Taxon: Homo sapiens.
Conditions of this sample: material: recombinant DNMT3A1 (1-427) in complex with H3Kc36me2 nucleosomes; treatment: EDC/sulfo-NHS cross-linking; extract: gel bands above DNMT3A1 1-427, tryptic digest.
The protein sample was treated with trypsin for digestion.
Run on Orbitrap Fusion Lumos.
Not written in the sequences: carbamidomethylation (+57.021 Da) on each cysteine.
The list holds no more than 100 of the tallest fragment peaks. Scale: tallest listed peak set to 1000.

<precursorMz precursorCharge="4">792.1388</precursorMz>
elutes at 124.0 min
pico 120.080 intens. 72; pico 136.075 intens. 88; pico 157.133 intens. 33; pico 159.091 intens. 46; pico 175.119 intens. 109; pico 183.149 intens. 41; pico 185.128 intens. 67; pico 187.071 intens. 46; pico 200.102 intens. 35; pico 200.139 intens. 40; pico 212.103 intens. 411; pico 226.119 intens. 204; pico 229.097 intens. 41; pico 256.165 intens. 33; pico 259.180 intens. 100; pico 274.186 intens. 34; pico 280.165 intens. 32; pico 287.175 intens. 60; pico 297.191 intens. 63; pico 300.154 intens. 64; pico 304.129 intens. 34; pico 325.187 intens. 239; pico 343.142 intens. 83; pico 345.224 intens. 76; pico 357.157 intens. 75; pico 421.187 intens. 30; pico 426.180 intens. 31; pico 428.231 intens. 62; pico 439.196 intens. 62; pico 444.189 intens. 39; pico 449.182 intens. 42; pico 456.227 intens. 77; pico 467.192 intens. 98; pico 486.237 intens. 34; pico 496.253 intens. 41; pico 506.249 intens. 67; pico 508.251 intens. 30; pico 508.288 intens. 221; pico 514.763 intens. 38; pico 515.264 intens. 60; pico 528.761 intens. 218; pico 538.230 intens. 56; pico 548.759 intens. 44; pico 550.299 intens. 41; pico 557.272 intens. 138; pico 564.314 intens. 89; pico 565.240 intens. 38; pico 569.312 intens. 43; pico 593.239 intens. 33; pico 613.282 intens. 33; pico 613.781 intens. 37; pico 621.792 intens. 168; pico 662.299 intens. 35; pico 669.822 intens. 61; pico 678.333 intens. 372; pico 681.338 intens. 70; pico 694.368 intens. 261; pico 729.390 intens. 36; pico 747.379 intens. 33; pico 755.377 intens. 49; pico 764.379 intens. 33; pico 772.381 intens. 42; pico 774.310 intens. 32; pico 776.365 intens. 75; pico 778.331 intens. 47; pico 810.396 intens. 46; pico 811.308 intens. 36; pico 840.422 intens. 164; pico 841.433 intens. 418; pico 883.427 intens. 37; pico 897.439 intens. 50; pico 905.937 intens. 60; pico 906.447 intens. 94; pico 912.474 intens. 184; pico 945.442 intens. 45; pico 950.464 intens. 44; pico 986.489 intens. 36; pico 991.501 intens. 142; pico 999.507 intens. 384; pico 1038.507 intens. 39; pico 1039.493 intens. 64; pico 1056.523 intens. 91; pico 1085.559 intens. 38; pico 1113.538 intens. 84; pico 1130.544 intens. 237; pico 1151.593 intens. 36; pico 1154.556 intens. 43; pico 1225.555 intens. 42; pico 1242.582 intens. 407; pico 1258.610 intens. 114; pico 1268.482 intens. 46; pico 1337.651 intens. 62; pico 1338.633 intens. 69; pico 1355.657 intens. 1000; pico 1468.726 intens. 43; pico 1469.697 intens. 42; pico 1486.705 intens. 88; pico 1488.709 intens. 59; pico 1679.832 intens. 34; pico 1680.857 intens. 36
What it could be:
1. IAATM[+15.9949]E[-18.0106]NAQKGEIMPNIPQMSAFWYAVR, probability 0.50
2. IAAT[-18.0106]M[+15.9949]ENAQKGEIMPNIPQMSAFWYAVR, probability 0.35
Source protein: Maltose/maltodextrin-binding periplasmic protein (malE, P0AEX9)
Taxon: Escherichia coli
Precursor neutral mass: 3164.526 Da
Interpreted peaks for the leading candidate: 175.119 [y1]; 274.186 [y2]; 345.224 [y3]; 508.288 [y4]; 694.368 [y5]; 841.433 [y6]; 912.474 [y7]; 999.507 [y8]; 1130.544 [y9]; 1258.610 [y10]; 1468.726 [y12]; 1679.832 [y14]; 840.422 [y14^2+]; 185.128 [b2]; 256.165 [b3]; 1056.523 [b10]; 528.761 [b10^2+]; 1113.538 [b11]; 557.272 [b11^2+]; 1242.582 [b12]; 621.792 [b12^2+]; 1355.657 [b13]; 678.333 [b13^2+]; 1486.705 [b14]; 905.937 [b17^2+]; 486.237 [b5-18]; 1038.507 [b10-18]; 1039.493 [b10-17]; 548.759 [b11-17^2+]; 1225.555 [b12-17]; 613.282 [b12-17^2+]; 1337.651 [b13-18]; 1338.633 [b13-17]; 669.822 [b13-17^2+]; 1469.697 [b14-17]; 897.439 [b17-17^2+]; 1154.556 [b22-17^2+]; 157.133 [a2]; 187.071 [int(GE)]; 200.102 [int(AQ)]; 212.103 [int(PN)]; 226.119 [int(PQ)]; 300.154 [int(GEI)]; 325.187 [int(PNI)]; 343.142 [int(MPN)]; 357.157 [int(PQM)]; 421.187 [int(WYA)]; 444.189 [int(PQMS)]; 456.227 [int(IMPN)]; 550.299 [int(PNIPQ)]; 662.299 [int(PQMSAF)]; 681.338 [int(PNIPQM)]; 120.080 [immonium F]; 136.075 [immonium Y]; 159.091 [immonium W]; 613.781 [b12-17^2+ 13C]; 906.447 [b17^2+ 13C]